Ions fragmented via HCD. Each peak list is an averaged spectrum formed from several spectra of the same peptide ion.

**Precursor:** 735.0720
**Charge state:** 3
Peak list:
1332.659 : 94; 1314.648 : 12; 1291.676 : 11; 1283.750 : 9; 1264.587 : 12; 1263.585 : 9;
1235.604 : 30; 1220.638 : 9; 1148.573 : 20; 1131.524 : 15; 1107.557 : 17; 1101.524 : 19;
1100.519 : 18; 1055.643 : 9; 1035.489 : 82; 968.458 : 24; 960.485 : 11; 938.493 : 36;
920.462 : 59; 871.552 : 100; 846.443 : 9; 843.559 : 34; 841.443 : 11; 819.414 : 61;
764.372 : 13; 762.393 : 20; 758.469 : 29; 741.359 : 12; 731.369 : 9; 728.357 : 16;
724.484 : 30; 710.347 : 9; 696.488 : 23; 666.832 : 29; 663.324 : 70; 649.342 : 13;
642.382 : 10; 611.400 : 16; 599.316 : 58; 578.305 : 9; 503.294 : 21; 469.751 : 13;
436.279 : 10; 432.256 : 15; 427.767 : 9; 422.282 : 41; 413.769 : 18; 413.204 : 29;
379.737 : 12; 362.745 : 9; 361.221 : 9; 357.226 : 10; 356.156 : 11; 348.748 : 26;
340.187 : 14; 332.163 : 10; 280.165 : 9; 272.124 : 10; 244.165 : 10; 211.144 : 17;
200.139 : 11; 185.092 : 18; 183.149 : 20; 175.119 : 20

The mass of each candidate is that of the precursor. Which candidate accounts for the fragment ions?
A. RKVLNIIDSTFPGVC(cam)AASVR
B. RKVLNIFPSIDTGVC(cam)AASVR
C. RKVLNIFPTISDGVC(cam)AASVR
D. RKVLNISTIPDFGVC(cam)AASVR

Option B, RKVLNIFPSIDTGVC(cam)AASVR. Ion matches (b and y): 11 for A, 22 for B, 16 for C and 12 for D.

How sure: near certain
Explained peaks: y(1) 175.119, int(PS) 185.092, y(6)²⁺ 332.163, y(3) 361.221, b(6)²⁺ 362.745, int(PSID) 413.204, b(7)-NH3²⁺ 427.767, y(4) 432.256, b(7)²⁺ 436.279, y(5) 503.294, b(5) 611.400, b(11)²⁺ 642.382, y(6) 663.324, y(13)²⁺ 666.832, a(6) 696.488, b(6) 724.484, y(14)-H2O²⁺ 731.369, y(7) 762.393, y(8) 819.414, a(7) 843.559, b(7) 871.552, y(9) 920.462, y(10) 1035.489, b(9) 1055.643, y(11) 1148.573, y(12) 1235.604, b(11) 1283.750, y(13)-H2O 1314.648, y(13) 1332.659